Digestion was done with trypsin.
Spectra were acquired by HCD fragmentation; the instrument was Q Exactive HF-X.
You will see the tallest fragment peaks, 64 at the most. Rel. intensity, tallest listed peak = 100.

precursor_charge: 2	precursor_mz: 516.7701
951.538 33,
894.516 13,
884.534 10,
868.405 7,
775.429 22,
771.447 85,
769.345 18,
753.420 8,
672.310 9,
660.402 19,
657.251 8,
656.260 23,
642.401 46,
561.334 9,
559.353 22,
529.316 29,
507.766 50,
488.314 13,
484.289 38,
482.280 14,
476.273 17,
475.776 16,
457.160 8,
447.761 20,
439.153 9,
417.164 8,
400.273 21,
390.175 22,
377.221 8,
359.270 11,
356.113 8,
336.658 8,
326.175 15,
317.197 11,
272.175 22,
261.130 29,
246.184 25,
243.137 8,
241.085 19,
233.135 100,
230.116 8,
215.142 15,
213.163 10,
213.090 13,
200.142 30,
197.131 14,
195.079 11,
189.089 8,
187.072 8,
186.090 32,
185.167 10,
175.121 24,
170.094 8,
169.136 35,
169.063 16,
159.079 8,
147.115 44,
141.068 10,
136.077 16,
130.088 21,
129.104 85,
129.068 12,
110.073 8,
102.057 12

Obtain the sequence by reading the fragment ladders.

At charge 2+, a precursor m/z of 516.7701 gives a neutral mass of 1031.526 Da.

y fragments, read from the C-terminus, starting with one water and one proton (19.018):
y1 147.115: +128.097 = K
y2 246.184: +99.069 = V
y3 359.270: +113.086 = L/I
y4 488.314: +129.044 = E
y5 559.353: +71.039 = A
y6 660.402: +101.049 = T
y7 775.429: +115.027 = D
Beyond the last y ion, up to the whole peptide (MH+): 257.10 = a gap that fits A + W, or E + Q (order open)

These singly charged ions give only part of the sequence: (257.10 Da)DTAELVK. Read L as L or I.

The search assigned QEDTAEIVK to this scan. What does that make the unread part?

The gap of 257.10 is QE, calculated 257.101.
Whole peptide: calculated 1031.514 Da, measured 1031.526.

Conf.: very strong
Peak labels: y1 = 147.12; y2 = 246.18; y3 = 359.27; y4 = 488.31; y5 = 559.35; y6 = 660.40; y7 = 775.43; y1-H2O = 129.10; y1-NH3 = 130.09; b2-NH3 = 241.09; b3-NH3 = 356.11; b4-NH3 = 457.16; b6-H2O = 656.26; b6-NH3 = 657.25; b7-H2O = 769.35; a2 = 230.12; prec-H2O++ = 507.77; EDTA internal = 417.16; imm. E = 102.06
Probable co-eluting peptide: M[+15.9949]IEIEKPR (2+), giving y1 = 175.12; b2 = 261.13; y2 = 272.18; b3 = 390.18; y3 = 400.27; y4 = 529.32; y5 = 642.40; y6 = 771.45; y7 = 884.53